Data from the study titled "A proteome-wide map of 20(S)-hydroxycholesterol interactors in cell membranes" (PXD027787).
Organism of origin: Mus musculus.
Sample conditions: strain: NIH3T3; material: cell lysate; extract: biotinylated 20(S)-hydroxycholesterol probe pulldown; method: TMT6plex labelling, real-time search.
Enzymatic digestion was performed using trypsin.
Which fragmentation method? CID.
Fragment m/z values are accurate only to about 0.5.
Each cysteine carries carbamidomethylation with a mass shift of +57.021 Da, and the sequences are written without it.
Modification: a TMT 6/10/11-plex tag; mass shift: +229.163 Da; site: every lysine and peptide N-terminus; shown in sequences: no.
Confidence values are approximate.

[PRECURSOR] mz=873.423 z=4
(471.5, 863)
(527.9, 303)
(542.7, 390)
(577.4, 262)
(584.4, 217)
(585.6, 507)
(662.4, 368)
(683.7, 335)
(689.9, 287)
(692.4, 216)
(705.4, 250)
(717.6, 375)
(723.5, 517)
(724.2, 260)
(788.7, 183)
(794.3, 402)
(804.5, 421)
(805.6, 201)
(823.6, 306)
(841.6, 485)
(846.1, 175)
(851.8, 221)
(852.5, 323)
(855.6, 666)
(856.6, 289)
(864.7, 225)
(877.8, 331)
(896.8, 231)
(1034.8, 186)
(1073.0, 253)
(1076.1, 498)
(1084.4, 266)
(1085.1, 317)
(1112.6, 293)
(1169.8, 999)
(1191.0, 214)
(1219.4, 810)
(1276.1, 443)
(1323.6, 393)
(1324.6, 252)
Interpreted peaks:
  692.4 y6
  823.6 y7 +M
  1323.6 y11
  662.4 y11^2+
  1112.6 y17^2+
  1169.8 y18^2+ +N
  1219.4 y19^2+ +V
  1276.1 y20^2+ +L
  896.8 y21^3+ +H
  705.4 b4
  804.5 b5 +V
  471.5 b6^2+ +H
  527.9 b7^2+ +L
  577.4 b8^2+ +V
  877.8 b11^2+ +NKE
  689.9 b14^3+ +PSE
  1084.4 b15^2+ +T
  723.5 b15^3+
  1191.0 b17^2+ +PD
  794.3 b17^3+
  1073.0 b24^3+
  805.6 b5 13C
  1324.6 y11 13C
Best candidate: SQEMVHLVNKEPSETPDQCMTADETR
Match confidence: 99%
Protein match: CD44 antigen (Cd44, P15379); Position in protein: 742-767; Protein's organism: Mus musculus; Residues whose order the peaks leave open: S1-M4, K10-E11, P12-E14, P16-D17, Q18-C19, T21-E24, T25-R26